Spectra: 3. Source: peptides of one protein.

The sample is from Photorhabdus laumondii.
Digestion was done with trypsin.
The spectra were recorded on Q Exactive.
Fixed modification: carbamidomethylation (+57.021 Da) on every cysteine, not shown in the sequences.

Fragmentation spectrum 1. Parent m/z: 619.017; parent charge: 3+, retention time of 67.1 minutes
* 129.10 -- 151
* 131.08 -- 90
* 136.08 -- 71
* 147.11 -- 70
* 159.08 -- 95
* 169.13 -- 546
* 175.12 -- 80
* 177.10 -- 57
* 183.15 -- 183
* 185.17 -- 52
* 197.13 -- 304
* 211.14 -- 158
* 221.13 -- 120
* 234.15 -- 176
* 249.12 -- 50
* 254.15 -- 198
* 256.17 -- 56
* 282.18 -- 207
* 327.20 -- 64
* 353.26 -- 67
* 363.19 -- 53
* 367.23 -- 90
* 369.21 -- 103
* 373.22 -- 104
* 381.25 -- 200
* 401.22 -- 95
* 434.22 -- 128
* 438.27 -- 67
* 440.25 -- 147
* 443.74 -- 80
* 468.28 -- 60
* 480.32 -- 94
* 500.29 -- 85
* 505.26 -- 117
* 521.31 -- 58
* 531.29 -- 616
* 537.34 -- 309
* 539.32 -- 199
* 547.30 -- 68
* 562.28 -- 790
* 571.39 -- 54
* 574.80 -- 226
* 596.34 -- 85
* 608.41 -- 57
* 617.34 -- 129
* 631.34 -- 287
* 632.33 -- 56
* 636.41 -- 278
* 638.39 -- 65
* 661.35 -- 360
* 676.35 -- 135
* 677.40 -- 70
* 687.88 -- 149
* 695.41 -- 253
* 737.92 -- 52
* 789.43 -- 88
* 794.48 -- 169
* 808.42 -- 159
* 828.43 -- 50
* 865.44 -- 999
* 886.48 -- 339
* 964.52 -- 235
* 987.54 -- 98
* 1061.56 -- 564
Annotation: y1-18 129.10 | a2 131.08 | y1 147.11 | b2 159.08 | VP-28 internal 169.13 | PL-28 internal 183.15 | VP internal 197.13 | PL internal 211.14 | y2 234.15 | GVP internal 254.15 | VVG internal 256.17 | PLA internal 282.18 | AVVG internal 327.20 | y3 363.19 | b4 369.21 | PLAV internal 381.25 | PVGF internal 401.22 | y4 434.22 | b5 440.25 | PLAVV internal 480.32 | PVGFV internal 500.29 | y5 505.26 | b6-18 521.31 | y11^2 531.29 | PLAVVG internal 537.34 | b6 539.32 | y6 562.28 | b7 638.39 | y7 661.35 | b8-18 677.40 | b8 695.41 | b9 794.48 | y8 808.42 | y9 865.44 | y10 964.52 | y11 1061.56
Call: ASPLAVVGVPVGFVGAAESK, 99%

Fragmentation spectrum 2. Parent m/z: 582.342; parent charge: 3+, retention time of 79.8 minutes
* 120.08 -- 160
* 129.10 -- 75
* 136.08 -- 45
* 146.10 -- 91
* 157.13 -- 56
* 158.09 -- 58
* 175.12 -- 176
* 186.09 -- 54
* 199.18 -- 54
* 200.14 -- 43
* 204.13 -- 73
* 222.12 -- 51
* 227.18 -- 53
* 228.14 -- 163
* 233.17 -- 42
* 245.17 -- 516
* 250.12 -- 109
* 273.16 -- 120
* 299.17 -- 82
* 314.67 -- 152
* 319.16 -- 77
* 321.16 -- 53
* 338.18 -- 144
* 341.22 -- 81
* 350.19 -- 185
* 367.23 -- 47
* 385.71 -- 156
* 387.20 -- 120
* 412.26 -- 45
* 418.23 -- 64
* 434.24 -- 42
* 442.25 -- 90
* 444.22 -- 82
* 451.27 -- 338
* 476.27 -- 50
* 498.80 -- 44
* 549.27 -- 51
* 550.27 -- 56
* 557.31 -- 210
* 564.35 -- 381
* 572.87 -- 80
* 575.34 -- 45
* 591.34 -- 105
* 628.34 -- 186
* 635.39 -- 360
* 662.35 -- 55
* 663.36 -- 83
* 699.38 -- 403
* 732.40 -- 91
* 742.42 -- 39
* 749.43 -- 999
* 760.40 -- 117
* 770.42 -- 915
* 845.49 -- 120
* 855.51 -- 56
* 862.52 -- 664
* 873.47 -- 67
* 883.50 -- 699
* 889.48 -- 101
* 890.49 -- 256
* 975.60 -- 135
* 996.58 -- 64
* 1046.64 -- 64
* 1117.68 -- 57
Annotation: Imm-Y 136.08 | y1-17 158.09 | y1 175.12 | NA internal 186.09 | II-28 internal 199.18 | NI-28 internal 200.14 | II internal 227.18 | NI internal 228.14 | NIA internal 299.17 | b7^2 314.67 | y2-17 321.16 | y2 338.18 | IIN internal 341.22 | b8^2 350.19 | b9^2 385.71 | AIIN internal 412.26 | y3-17 434.24 | b10^2 442.25 | b5 444.22 | y3 451.27 | b11^2 498.80 | b6 557.31 | y4 564.35 | b13^2 591.34 | b7 628.34 | y5 635.39 | b8 699.38 | y6-17 732.40 | a9 742.42 | y6 749.43 | b9 770.42 | y7-17 845.49 | a10 855.51 | y7 862.52 | b10 883.50 | y8 975.60 | b11 996.58 | y9 1046.64 | y10 1117.68
Call: KGGSNIAAAIINAILYR, 99%

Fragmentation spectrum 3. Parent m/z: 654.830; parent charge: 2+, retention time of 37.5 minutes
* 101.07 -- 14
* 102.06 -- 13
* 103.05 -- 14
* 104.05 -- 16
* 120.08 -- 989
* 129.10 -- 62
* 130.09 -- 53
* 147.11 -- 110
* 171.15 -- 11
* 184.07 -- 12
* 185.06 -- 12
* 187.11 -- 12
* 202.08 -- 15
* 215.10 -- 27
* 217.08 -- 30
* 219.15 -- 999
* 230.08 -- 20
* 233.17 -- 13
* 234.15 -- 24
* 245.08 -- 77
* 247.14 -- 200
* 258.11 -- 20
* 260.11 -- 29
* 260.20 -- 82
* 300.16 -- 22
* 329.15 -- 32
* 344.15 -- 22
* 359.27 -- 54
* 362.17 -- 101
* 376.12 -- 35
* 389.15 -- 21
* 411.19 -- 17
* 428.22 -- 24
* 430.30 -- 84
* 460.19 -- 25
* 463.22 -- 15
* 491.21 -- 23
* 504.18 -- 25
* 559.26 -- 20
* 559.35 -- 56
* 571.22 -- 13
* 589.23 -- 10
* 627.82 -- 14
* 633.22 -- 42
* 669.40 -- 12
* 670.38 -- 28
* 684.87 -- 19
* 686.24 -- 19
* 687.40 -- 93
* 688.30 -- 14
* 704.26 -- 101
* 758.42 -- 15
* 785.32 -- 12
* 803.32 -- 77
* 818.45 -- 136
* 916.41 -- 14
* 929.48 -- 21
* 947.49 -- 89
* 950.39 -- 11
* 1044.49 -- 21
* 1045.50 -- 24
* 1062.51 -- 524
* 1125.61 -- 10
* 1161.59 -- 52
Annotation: Imm-Q 101.07 | Imm-E 102.06 | Imm-M 104.05 | Imm-F 120.08 | y1-18 129.10 | y1-17 130.09 | y1 147.11 | VD-28 internal 187.11 | VD internal 215.10 | DE-28 internal 217.08 | a2 219.15 | DE internal 245.08 | b2 247.14 | QE internal 258.11 | MQ internal 260.11 | y2 260.20 | EAV internal 300.16 | QEA internal 329.15 | VDE internal 344.15 | y3 359.27 | b3 362.17 | DEM internal 376.12 | EMQ internal 389.15 | QEAV internal 428.22 | y4 430.30 | MQEA internal 460.19 | a4 463.22 | b4 491.21 | DEMQ internal 504.18 | y5 559.35 | y6-18 669.40 | y6-17 670.38 | y6 687.40 | y7 818.45 | y8-18 929.48 | y8 947.49 | b8 950.39 | y9-17 1045.50 | y9 1062.51 | y10 1161.59
Call: FVDEMQEAVIK, 99%

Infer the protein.
Cobalt-precorrin-8 methylmutase (GPY51_10580, A0A6L9JS48).

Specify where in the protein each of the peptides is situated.
FVDEMQEAVIK (31-41), ASPLAVVGVPVGFVGAAESK (153-172), KGGSNIAAAIINAILYR (189-205).

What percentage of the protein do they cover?
They cover 23% of the protein, 48 of its 210 residues.